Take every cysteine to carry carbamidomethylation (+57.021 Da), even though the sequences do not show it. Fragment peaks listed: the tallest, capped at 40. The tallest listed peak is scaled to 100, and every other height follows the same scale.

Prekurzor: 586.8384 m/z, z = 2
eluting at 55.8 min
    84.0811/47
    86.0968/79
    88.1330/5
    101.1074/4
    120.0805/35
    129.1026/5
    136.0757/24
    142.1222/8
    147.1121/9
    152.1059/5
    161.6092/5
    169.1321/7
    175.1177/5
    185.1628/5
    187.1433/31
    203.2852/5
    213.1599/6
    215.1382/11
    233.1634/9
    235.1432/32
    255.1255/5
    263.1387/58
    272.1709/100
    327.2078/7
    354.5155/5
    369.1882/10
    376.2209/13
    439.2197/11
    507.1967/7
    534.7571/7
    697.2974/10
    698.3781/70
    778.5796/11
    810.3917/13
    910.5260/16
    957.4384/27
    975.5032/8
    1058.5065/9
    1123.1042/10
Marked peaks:
86.0968 → Imm-L/I
136.0757 → Imm-Y
175.1177 → y1
185.1628 → internal VI-CO
187.1433 → internal IT-CO
213.1599 → internal VI
215.1382 → internal IT
235.1432 → a2
263.1387 → b2
272.1709 → y2
369.1882 → y3-H2O
376.2209 → b3
698.3781 → y6
910.5260 → y8
Putative IDs:
  YVIVPITDPR	near certain, 98%
Elemental formula: C55H89N13O15
Precursor mass error: +1.8 ppm
Share of listed intensity explained: 62%
Measured neutral mass: 1171.662 Da
Order not shown by the fragments: Y1-V2, P5-D8

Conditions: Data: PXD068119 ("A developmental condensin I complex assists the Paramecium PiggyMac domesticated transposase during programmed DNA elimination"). The sample was sourced from Paramecium tetraurelia. The digest was prepared with trypsin. Instrument = timsTOF Pro 2.